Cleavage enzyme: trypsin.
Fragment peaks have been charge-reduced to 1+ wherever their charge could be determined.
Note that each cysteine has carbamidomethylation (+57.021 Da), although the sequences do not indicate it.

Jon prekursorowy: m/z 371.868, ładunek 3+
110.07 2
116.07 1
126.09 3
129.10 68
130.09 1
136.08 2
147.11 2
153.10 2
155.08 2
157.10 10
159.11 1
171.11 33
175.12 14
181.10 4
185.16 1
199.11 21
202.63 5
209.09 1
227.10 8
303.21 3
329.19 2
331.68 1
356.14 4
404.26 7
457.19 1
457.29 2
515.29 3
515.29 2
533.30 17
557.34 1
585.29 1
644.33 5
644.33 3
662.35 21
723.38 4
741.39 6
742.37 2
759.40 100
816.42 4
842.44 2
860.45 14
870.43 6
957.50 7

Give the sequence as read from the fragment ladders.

Precursor m/z 371.868 at 3+ works out to 1112.582 Da neutral mass.

Reading the y ions from the C-terminus, with water plus a proton (19.018) as the start:
y1 175.12: +156.10 = R
y2 303.21: +128.09 = K
y3 404.26: +101.05 = T
y4 533.30: +129.04 = E
y5 662.35: +129.05 = E
y6 759.40: +97.05 = P
y7 860.45: +101.05 = T
y8 957.50: +97.05 = P
MH+ minus the last y ion: 156.09 = tentatively R, or G + V, order unknown

What the steps support is <156.09>PTPEETKR; they leave the rest open.

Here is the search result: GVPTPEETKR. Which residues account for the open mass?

The gap of 156.09 is GV, calculated 156.090.
Its calculated mass is 1112.583 Da, and the precursor gives 1112.582.

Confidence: 0.99
Fragment assignments: a2 129.10, b2 157.10, int(PT-CO) 171.11, y1 175.12, int(PT-H2O) 181.10, int(PT) 199.11, y3(2+) 202.63, int(PE-H2O) 209.09, int(PE) 227.10, y2 303.21, y5(2+) 331.68, int(PEE) 356.14, y3 404.26, int(TPEE) 457.19, y4-H2O 515.29, y4 533.30, int(PEETK) 585.29, y5-H2O 644.33, y5 662.35, y6-H2O 741.39, y6-NH3 742.37, y6 759.40, y7-H2O 842.44, y7 860.45, y8 957.50